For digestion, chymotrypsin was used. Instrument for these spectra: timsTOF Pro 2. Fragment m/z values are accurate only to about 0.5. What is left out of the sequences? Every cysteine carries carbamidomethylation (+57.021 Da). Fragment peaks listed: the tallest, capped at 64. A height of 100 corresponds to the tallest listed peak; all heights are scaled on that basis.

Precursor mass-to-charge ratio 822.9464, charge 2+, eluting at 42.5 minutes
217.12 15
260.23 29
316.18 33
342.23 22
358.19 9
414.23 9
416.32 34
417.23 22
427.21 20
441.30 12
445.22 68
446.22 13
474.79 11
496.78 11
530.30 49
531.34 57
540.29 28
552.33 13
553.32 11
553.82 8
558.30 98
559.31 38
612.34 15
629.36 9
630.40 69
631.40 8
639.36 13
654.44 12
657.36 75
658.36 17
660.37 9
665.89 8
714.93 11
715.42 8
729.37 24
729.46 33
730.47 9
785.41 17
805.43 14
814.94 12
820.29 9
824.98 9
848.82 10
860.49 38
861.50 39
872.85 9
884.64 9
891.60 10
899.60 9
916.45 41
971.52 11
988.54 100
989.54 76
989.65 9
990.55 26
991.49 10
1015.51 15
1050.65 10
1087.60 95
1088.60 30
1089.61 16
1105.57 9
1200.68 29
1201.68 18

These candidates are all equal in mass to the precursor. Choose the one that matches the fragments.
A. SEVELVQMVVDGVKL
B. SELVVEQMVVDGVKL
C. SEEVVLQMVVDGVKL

A, peptide SEVELVQMVVDGVKL. b and y ions matched: 18 for A, 15 for B and 15 for C.

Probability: 99%
Assigned peaks: b2 217.12, y2 260.23, b3 316.18, y3-NH3 342.23, y4 416.32, b4-H2O 427.21, b4 445.22, b4 M+1 446.22, a5 530.30, y5 531.34, b5-H2O 540.29, b5 558.30, b5 M+1 559.31, y6-H2O 612.34, a6 629.36, y6 630.40, y6 M+1 631.40, b6-H2O 639.36, b6 657.36, b6 M+1 658.36, y13²⁺ 714.93, y7 729.46, y7 M+1 730.47, b7 785.41, y8 860.49, b8 916.45, y9-NH3 971.52, y9 988.54, y9 M+1 989.54, b9 1015.51, y10 1087.60, y10 M+1 1088.60, y11 1200.68, y11 M+1 1201.68